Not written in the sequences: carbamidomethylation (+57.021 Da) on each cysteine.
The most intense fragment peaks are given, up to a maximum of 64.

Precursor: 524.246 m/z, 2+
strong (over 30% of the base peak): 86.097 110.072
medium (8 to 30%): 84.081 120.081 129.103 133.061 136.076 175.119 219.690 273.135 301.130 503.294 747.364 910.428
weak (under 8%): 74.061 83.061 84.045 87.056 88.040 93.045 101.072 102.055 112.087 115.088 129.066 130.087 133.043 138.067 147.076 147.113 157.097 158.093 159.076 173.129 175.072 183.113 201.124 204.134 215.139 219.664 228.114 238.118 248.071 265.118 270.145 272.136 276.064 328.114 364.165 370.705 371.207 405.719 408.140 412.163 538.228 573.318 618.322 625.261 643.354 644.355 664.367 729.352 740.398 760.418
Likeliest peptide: HYEDTLNR
Match confidence: secure, 99%
Other possibilities: none found
Formula: C44H66N14O16; Calculated mass: 1046.4781 Da; From protein: S-adenosylmethionine decarboxylase/ornithine decarboxylase (PF3D7_1033100, Q8IJ77); Residues: 350-357; Neutral mass: 1046.477 Da; Order not fixed by the main ion series: T5-N7
Interpreted peaks: 175.119 -> y1; 503.294 -> y4; 618.322 -> y5; 747.364 -> y6; 910.428 -> y7; 301.130 -> b2; 158.093 -> y1-NH3; 272.136 -> y2-NH3; 729.352 -> y6-H2O; 412.163 -> b3-H2O; 273.135 -> a2; 215.139 -> int. TL; 408.140 -> int. YED; 74.061 -> immonium T; 84.045 -> immonium E-H2O; 86.097 -> immonium L/I; 87.056 -> immonium N; 88.040 -> immonium D; 102.055 -> immonium E; 110.072 -> immonium H; 112.087 -> immonium R-NH3; 136.076 -> immonium Y

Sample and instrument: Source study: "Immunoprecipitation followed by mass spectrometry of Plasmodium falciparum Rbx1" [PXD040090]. Species of origin: Plasmodium falciparum 3D7. Interaction partners of the Plasmodium falciparum RING-box protein Rbx1 were identified by Myc-Trap immunoprecipitation from parasites episomally expressing myc-tagged PfRbx1. Wild type D10 parasites processed the same way served as the control, with three experiments each. Enzyme: trypsin. The instrument in this experiment was Q Exactive HF; ions were fragmented by HCD.